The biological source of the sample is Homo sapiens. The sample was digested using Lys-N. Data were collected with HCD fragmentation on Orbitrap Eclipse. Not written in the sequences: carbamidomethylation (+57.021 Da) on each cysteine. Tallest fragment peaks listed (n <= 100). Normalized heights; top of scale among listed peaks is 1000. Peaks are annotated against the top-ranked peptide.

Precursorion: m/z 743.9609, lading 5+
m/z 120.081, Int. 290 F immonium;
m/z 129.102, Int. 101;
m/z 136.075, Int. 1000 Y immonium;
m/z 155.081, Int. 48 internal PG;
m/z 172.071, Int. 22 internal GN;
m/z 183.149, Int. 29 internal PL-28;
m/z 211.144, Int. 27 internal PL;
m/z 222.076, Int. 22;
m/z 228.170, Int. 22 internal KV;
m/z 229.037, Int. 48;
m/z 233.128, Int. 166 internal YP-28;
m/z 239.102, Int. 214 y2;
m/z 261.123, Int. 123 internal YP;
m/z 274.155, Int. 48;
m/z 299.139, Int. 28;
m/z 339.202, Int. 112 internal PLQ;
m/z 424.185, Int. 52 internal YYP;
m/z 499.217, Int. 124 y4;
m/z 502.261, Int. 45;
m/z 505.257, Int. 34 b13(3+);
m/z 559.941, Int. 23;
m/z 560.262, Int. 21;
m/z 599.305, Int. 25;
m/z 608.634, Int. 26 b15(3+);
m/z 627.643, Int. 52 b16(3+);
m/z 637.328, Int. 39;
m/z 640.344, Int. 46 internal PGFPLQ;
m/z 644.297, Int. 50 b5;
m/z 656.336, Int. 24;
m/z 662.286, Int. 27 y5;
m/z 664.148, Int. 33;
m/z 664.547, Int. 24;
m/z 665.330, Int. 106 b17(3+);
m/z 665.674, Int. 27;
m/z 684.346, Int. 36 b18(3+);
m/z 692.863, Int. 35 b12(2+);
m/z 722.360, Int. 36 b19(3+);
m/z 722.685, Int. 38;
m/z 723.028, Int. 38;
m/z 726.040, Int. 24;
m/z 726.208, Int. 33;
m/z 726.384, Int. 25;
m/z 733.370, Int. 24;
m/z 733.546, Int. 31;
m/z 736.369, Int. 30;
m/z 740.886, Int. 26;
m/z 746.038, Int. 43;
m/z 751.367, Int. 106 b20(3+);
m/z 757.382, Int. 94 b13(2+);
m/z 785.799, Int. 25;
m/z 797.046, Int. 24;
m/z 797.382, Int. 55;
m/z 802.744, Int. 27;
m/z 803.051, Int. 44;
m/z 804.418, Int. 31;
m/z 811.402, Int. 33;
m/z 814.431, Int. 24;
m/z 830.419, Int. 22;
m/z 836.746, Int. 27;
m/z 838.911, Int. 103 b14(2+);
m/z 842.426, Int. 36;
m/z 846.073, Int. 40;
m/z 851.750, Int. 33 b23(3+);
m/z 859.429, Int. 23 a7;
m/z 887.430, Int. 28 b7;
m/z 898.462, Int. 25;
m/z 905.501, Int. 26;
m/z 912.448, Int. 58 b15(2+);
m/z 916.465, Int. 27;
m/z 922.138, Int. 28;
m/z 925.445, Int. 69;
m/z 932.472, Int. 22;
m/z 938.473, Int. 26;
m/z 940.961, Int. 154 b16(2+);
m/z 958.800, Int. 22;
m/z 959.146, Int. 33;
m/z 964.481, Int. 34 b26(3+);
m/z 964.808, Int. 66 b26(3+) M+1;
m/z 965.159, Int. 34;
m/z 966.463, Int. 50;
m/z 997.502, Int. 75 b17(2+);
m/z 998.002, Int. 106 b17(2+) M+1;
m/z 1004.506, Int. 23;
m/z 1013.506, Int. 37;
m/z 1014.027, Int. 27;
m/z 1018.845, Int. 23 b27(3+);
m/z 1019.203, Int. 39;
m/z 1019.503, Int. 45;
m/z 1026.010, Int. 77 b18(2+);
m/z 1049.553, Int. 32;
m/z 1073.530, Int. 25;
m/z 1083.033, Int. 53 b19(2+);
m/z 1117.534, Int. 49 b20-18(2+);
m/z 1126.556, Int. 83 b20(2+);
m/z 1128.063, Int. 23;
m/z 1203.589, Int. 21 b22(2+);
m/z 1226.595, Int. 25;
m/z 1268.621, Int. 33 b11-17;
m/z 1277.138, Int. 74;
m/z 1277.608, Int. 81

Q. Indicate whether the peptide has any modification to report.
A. Modifications to report: none.

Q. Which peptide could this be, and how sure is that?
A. KRDEDKDKVGNVEYFGLGNSPGFPLQYYPYYG
Posterior probability: 99%

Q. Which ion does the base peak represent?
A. The m/z 136.075 peak is Y immonium, meaning the immonium ion of tyrosine.